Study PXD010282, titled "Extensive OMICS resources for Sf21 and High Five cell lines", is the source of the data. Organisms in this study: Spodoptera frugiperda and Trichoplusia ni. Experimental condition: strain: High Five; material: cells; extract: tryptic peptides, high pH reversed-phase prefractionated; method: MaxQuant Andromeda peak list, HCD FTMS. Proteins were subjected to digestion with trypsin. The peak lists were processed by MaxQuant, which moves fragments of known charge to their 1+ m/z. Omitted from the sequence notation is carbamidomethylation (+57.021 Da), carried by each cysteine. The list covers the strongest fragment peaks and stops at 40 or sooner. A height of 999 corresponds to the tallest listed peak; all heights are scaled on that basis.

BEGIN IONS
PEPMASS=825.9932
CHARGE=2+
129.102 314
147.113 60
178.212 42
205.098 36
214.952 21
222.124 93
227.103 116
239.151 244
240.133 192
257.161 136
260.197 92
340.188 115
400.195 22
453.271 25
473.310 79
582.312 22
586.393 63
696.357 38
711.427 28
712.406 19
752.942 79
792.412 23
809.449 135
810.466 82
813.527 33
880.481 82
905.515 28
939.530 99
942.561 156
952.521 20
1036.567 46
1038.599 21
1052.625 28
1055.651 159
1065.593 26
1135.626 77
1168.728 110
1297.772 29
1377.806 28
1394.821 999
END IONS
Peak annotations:
147.113,y1 +K
260.197,y2 +L
473.310,y4 +NV
586.393,y5 +I
813.527,y7 +NL
942.561,y8 +E
1055.651,y9 +I
1168.728,y10 +I
1297.772,y11 +E
1394.821,y12 +P
257.161,b2 +KQ
952.521,b8
1065.593,b9 +L
752.942,b13^2
129.102,y1-H2O
1377.806,y12-NH3
239.151,b2-H2O
240.133,b2-NH3
227.103,int PE
340.188,int PEI
453.271,int PEII
582.312,int PEIIE
696.357,int PEIIEN
Possible peptides:
1) KQPEIIENLINVLK, probability 99%
Mods: none
Chemical formula: C75H131N19O22
Calculated mass: 1649.9716 Da
Cleavages seen: 11 of 13
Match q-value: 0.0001
Protein match: Leucine-rich PPR motif-containing protein, mitochondrial (LOC113497831, A0A7E5VYJ3)
Protein positions: 1225-1238
Organism: Trichoplusia ni
Precursor neutral mass: 1649.972 Da
Residues whose order the peaks leave open: K1-Q2, N11-V12